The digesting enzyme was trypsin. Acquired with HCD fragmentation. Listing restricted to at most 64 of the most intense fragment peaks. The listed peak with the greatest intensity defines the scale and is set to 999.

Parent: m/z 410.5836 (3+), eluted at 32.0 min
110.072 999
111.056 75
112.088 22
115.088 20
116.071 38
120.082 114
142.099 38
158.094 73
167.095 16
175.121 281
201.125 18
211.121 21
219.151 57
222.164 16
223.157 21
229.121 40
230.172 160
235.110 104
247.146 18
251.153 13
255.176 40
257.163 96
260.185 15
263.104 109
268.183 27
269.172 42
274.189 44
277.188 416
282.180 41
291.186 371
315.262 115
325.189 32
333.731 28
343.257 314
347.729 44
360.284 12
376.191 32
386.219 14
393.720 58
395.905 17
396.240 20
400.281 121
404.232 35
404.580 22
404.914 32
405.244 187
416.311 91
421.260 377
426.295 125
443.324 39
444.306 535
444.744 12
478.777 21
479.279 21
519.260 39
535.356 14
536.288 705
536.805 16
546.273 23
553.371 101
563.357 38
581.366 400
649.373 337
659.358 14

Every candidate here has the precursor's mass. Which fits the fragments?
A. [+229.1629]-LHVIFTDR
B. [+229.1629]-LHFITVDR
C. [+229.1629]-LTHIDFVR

C

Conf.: 0.99
Ions assigned: 110.072 -> Imm-H, 536.288 -> y4, 444.306 -> b2, 581.366 -> b3, 421.260 -> y3, 291.186 -> b3^2+, 649.373 -> y5, 343.257 -> b1, 175.121 -> y1, 405.244 -> b5^2+, 230.172 -> tag ion, 426.295 -> b2-18, 315.262 -> a1, 120.082 -> Imm-F, 263.104 -> int(DF), 235.110 -> int(DF-28), 553.371 -> a3, 257.163 -> y2-17, 416.311 -> a2, 158.094 -> y1-17, 393.720 -> y6^2+, 219.151 -> int(FV-28), 347.729 -> b4^2+, 274.189 -> y2, 282.180 -> b3-18^2+, 229.121 -> int(ID), 519.260 -> y4-17, 563.357 -> b3-18, 404.232 -> y3-17, 325.189 -> y5^2+, 404.914 -> precursor-18^3+ iso1, 376.191 -> int(IDF), 404.580 -> precursor-18^3+, 112.088 -> Imm-R-17, 479.279 -> b6^2+ iso1, 478.777 -> b6^2+, 223.157 -> int(HI-28), 396.240 -> b5-18^2+, 247.146 -> int(FV), 201.125 -> int(ID-28), 251.153 -> int(HI)